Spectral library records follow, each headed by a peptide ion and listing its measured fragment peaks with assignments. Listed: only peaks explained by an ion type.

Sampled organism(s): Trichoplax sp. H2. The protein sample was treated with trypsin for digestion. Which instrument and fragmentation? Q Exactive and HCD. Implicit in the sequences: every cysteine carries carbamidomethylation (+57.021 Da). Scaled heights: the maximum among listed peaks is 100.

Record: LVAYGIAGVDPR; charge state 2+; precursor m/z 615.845
86.097	61	immonium L/I
88.040	5	immonium D
101.071	5	int(AG-CO)
129.066	2	int(AG)
136.076	20	immonium Y
143.117	2	int(VA-CO)
171.113	5	int(VA)
175.118	13	y1
185.165	36	a2
207.111	8	int(AY-CO)
213.159	31	b2
221.092	2	int(YG)
228.133	5	int(AGV)
235.107	2	int(AY)
272.171	100	y2
284.196	13	b3
292.128	4	int(AYG)
334.175	2	int(VAY)
405.213	2	int(AYGI)
504.281	1	b5
727.413	1	y7
784.429	15	y8
947.490	7	y9
1018.520	6	y10
Est. probability: 0.99

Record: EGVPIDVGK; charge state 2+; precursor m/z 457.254
70.066	35	immonium P
72.081	88	immonium V
84.045	11	immonium E-H2O
84.081	17	immonium K-NH3
86.097	100	immonium L/I
88.040	11	immonium D
102.055	10	a1
129.102	23	y1-H2O
130.086	7	y1-NH3
147.113	16	y1
169.060	11	b2-H2O
183.149	10	int(PI-CO)
186.123	2	y2-H2O
187.071	21	b2
187.107	39	y2-NH3
204.134	8	y2
211.144	2	int(PI)
215.102	6	int(DV)
258.144	3	a3
303.202	7	y3
314.687	32	y6++
326.172	14	int(PID)
418.229	10	y4
425.240	2	int(VPID)
531.311	7	y5
628.367	19	y6
Est. probability: 0.99